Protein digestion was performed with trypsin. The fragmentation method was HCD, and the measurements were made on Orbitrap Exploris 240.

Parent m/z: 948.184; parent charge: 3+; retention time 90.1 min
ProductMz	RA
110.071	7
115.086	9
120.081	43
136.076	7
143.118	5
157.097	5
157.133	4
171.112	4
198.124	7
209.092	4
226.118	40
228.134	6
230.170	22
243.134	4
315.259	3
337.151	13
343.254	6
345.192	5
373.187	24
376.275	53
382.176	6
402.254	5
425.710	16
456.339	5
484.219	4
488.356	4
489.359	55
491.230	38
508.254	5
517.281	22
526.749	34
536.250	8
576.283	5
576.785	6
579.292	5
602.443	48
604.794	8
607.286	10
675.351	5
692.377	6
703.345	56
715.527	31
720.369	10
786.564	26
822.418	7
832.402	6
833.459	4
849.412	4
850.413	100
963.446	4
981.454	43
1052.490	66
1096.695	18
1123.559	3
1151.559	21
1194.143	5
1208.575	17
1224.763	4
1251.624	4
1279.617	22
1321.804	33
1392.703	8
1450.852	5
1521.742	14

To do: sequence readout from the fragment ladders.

The neutral mass calculated from the precursor m/z 948.184 and charge 3+ is 2841.530 Da.

y ladder as read from the C-terminus, with water plus a proton (19.018) as the base:
y1 376.275: +357.257 = K(+229.16)
y2 489.359: +113.084 = L/I
y3 602.443: +113.084 = L/I
y4 715.527: +113.084 = L/I
y5 786.564: +71.037 = A
y7 1096.695: +310.131 = a gap that could be F + Y
y8 1224.763: +128.068 = Q
y9 1321.804: +97.041 = P
y10 1450.852: +129.048 = E
The whole peptide (MH+) lies 1391.69 above the last y ion, matching unidentified residues

b ions in order from the N-terminus, measured from a proton (1.007):
b2 402.254: +401.247 = a gap that could be A + T, after taking off the terminal +229.16
b3 517.281: +115.027 = D
b? 703.345: +186.064 = a gap that could be W, or A + D, or E + G
b? 850.413: +147.068 = F
b? 981.454: +131.041 = M
b? 1052.490: +71.036 = A
b? 1151.559: +99.069 = V
b? 1208.575: +57.016 = G
b? 1279.617: +71.042 = A
b? 1392.703: +113.086 = L/I
b? 1521.742: +129.039 = E

The steps fix <gap 401.247>D<gap 186.064>FMAVGALEPQ<gap 310.131>ALLLK[+229.1629], where a mass stands for residues that they leave open. Leu and Ile weigh the same, so both are written L.

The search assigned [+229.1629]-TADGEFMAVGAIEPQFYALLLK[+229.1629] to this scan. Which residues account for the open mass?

- [+229.1629]-TA: calculated 401.248, observed 401.247
- GE: calculated 186.064, observed 186.064
- FY: calculated 310.132, observed 310.131
Peptide mass: 2841.539 Da (calculated).

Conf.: almost certain
Identified fragments: 120.08 -> immonium F, 136.08 -> immonium Y, 143.12 -> internal AV-CO, 157.10 -> internal VG, 171.11 -> internal AV, 198.12 -> internal PQ-CO, 226.12 -> internal PQ, 228.13 -> internal AVG, 230.17 -> intact tag, 243.13 -> internal IE, 373.19 -> internal PQF, 376.28 -> y1, 382.18 -> internal FYA, 402.25 -> b2, 489.36 -> y2, 517.28 -> b3, 536.25 -> internal PQFY, 602.44 -> y3, 607.29 -> internal PQFYA, 675.35 -> a5, 703.35 -> b5, 715.53 -> y4, 720.37 -> internal PQFYAL, 786.56 -> y5, 822.42 -> a6, 832.40 -> b6-H2O, 850.41 -> b6, 963.45 -> b7-H2O, 981.45 -> b7, 1052.49 -> b8, 1096.70 -> y7, 1123.56 -> a9, 1151.56 -> b9, 1208.58 -> b10, 1224.76 -> y8, 1251.62 -> a11, 1279.62 -> b11, 1321.80 -> y9, 1392.70 -> b12, 1450.85 -> y10, 1521.74 -> b13